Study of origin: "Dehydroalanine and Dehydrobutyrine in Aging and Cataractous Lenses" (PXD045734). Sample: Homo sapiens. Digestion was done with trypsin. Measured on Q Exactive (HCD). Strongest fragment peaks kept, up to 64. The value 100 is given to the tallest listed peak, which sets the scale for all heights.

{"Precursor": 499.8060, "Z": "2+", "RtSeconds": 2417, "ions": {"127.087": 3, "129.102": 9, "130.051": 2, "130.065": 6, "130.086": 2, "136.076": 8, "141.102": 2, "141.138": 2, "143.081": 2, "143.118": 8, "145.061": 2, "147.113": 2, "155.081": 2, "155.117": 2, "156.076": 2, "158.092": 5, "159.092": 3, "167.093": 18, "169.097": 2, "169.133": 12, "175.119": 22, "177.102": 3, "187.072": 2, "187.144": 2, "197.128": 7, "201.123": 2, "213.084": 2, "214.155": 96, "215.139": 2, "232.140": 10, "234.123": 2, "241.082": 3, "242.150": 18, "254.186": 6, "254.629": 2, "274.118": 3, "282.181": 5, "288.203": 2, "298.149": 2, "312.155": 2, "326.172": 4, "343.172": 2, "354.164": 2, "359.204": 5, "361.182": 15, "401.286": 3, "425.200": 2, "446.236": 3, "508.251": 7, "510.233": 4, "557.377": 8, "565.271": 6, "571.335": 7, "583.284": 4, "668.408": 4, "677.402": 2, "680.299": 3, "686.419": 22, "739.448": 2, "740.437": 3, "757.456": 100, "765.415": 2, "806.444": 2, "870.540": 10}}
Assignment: (cam)-ALAEGVLLR 75%
Precursor neutral mass: 997.597 Da
Ion assignments: 158.092 is y1-NH3+; 175.119 is y1+; 187.072 is internal-EG; 214.155 is a2+; 242.150 is b2+; 288.203 is y2+; 401.286 is y3+; 557.377 is y5+; 668.408 is y6-H2O+; 686.419 is y6+; 739.448 is y7-H2O+; 740.437 is y7-NH3+; 757.456 is y7+; 870.540 is y8+